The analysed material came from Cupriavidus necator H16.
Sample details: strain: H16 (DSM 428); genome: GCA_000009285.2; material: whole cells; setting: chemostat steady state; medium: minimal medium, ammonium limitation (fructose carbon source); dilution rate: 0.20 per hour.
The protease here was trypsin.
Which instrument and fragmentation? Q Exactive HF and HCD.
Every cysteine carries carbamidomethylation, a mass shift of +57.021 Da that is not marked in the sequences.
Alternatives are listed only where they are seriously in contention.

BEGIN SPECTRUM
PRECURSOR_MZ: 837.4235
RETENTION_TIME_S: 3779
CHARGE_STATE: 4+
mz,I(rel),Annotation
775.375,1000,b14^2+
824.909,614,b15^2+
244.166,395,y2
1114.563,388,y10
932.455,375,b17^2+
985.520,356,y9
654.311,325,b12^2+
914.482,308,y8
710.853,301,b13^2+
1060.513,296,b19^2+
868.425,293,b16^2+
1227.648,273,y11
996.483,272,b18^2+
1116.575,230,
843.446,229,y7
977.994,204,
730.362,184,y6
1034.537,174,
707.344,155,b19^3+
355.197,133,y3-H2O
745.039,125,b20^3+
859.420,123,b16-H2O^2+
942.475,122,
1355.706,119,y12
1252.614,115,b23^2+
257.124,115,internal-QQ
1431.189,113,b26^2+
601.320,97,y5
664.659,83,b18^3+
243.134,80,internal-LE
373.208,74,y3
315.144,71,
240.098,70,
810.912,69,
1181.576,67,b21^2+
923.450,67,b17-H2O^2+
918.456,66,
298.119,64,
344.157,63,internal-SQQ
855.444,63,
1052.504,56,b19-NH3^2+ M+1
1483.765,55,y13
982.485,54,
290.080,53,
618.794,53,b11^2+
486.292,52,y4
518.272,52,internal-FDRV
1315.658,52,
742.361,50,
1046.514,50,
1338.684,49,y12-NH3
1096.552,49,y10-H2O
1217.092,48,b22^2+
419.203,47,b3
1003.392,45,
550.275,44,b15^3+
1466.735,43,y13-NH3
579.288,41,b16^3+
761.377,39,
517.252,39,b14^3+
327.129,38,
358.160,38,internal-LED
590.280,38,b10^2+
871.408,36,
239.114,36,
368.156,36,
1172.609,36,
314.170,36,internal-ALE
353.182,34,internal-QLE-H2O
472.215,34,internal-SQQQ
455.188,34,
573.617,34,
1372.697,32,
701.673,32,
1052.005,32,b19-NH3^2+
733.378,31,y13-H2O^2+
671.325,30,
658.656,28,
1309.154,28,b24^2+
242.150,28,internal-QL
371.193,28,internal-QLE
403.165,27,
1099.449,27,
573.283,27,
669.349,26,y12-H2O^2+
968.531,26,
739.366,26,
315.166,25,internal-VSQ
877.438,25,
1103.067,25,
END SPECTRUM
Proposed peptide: RFDRVEASSMGALEVSQQQLEAALEDLEPK (0.99)
Modified residues: none
Monoisotopic mass: 3345.6511 Da
Precursor mass error: +4.1 ppm
Matched intensity: 80%
Backbone bonds with an ion: 20 of 29
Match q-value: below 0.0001
Source protein: Histidinol dehydrogenase (hisD, Q0K687)
Organism: Cupriavidus necator
Residues whose order the peaks leave open: R1-D3, R4-M10, P29-K30